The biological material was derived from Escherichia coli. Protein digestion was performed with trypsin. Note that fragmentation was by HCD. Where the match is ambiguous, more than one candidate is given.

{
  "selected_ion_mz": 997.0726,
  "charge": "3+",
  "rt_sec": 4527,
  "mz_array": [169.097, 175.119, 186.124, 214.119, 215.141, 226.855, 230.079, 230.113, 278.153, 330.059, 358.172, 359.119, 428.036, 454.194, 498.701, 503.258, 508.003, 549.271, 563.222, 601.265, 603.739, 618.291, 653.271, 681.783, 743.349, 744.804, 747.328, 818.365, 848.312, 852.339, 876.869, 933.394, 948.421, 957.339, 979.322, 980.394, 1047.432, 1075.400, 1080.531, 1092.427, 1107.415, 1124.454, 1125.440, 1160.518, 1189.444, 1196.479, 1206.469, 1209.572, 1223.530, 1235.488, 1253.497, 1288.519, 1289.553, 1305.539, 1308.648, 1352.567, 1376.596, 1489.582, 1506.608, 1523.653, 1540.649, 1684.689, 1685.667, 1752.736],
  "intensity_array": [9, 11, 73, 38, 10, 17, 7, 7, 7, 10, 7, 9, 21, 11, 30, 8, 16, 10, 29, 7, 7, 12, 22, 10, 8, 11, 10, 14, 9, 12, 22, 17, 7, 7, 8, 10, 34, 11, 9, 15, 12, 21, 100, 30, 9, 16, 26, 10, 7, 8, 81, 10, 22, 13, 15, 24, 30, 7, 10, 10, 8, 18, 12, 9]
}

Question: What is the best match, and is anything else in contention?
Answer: NVGSFDNNDENVGSGMVGAPAC(gsh)GDVMK (probable)

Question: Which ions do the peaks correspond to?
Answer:
169.097 int AP
186.124 a(2)
214.119 b(2)
230.079 int DN
278.153 y(2)
358.172 b(4)
359.119 int NDE
549.271 y(5)
563.222 y(8)²⁺
957.339 y(6)
1075.400 b(10)-NH3
1092.427 b(10)
1107.415 y(8)-H2O
1125.440 y(8)
1189.444 b(11)-NH3
1196.479 y(9)
1206.469 b(11)
1235.488 y(10)-H2O
1253.497 y(10)
1288.519 b(12)-NH3
1305.539 b(12)
1352.567 y(11)
1489.582 b(15)-NH3
1506.608 b(15)
1684.689 y(15)

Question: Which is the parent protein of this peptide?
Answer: Iron-sulfur cluster assembly scaffold protein IscU (iscU, P0ACD6), residues 16 to 42.